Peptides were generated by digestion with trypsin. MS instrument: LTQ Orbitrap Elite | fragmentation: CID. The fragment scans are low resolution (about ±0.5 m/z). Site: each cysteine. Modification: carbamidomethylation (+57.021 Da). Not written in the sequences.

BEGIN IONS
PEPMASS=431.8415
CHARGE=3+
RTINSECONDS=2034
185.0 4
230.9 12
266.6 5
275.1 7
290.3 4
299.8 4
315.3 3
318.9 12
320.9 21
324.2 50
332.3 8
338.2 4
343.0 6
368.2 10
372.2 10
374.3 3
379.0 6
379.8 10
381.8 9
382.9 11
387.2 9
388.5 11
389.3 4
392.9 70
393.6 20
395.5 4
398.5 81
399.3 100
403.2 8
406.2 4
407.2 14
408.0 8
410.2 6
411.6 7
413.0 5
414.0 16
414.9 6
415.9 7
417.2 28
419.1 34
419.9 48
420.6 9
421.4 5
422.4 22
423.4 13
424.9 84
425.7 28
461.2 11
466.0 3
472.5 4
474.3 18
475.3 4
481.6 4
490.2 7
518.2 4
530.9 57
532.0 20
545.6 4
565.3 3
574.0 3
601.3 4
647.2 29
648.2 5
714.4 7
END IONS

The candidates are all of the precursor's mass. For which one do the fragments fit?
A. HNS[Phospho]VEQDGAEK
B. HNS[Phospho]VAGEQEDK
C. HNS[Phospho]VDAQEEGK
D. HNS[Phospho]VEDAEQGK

D. The number of matched b and y ions is 7 for A, 6 for B, 6 for C and 15 for D.

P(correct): 0.99
Ion assignments: 266.6 y5 2+; 275.1 b5-H3PO4 2+; 324.2 y6 2+ or b5 2+; 332.3 y3; 368.2 b7-H3PO4 2+; 379.8 y7-H2O 2+; 381.8 b6 2+; 388.5 y7 2+; 399.3 precursor-H3PO4 3+; 417.2 b7 2+; 419.1 b3; 461.2 y4; 518.2 b4; 647.2 b5 or y6